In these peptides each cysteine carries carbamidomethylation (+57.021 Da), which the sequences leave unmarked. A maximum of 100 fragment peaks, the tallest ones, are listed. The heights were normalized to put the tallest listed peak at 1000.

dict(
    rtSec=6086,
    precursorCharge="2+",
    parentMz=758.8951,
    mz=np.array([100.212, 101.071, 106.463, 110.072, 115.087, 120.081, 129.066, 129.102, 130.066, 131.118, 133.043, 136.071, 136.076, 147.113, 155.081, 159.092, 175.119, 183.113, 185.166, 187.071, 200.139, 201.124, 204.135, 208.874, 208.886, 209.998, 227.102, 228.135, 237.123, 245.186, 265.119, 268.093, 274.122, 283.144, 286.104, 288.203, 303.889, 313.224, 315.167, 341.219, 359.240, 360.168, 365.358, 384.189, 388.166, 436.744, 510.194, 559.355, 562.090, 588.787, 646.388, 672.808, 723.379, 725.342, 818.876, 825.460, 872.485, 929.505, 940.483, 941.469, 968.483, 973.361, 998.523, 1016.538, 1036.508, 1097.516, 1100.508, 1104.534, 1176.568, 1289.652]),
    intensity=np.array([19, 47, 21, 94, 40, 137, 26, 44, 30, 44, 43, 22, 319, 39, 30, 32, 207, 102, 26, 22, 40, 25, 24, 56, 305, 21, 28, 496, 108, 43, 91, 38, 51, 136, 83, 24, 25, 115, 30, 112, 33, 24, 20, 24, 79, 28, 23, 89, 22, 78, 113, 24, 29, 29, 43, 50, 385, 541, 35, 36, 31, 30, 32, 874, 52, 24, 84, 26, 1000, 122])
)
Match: AGVICSGPESSLALR (0.99)
PTMs: only the fixed ones; Molecular formula: C63H109N19O22S; Calculated monoisotopic mass: 1515.7715 Da; Matched intensity: 65%; Cleavages seen: 12 of 14; Species: Homo sapiens; Measured neutral mass: 1515.776 Da; Stretches of unproven order: P8-E9, S11-L12
Annotated peaks: 101.071: a2; 129.066: b2; 133.043: Imm-C(cam); 155.081: internal-GP; 175.119: y1; 183.113: internal-SL-H2O; 200.139: a3; 201.124: internal-SL; 227.102: internal-PE; 228.135: b3; 274.122: internal-IC; 288.203: y2; 313.224: a4; 341.219: b4; 359.240: y3; 436.744: y8++; 559.355: y5; 588.787: y11++; 646.388: y6; 723.379: y14++; 872.485: y8; 929.505: y9; 998.523: y10-H2O; 1016.538: y10; 1176.568: y11; 1289.652: y12

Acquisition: Sample from Homo sapiens. Conditions of this sample: material: stimulated saliva; extract: LysC and trypsin digest; method: nano-LC C18 reversed phase, Q Exactive HF, top12 DDA HCD. Fragmentation | HCD.